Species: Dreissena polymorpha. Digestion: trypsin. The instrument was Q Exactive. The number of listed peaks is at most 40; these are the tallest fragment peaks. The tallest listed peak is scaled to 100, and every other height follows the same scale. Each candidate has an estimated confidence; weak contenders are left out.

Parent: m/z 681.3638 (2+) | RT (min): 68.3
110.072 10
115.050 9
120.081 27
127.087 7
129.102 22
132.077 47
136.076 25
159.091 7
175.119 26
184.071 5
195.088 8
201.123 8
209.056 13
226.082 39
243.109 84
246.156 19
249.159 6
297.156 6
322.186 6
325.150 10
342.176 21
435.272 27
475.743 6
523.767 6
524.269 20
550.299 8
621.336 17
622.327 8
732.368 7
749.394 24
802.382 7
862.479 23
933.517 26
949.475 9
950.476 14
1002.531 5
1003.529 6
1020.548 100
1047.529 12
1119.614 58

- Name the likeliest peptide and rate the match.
  NQVSALQADLFR 99%

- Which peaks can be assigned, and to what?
  1020.548 = y9, 243.109 = b2, 1119.614 = y10, 226.082 = b2-NH3, 120.081 = immonium F, 435.272 = y3, 175.119 = y1, 933.517 = y8, 749.394 = y6, 862.479 = y7, 342.176 = b3, 621.336 = y5, 325.150 = b3-NH3, 550.299 = y4, 732.368 = y6-NH3, 322.186 = y2, 1003.529 = y9-NH3, 1002.531 = y9-H2O

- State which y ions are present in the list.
  y1, y2, y3, y4, y5, y6, y7, y8, y9 and y10.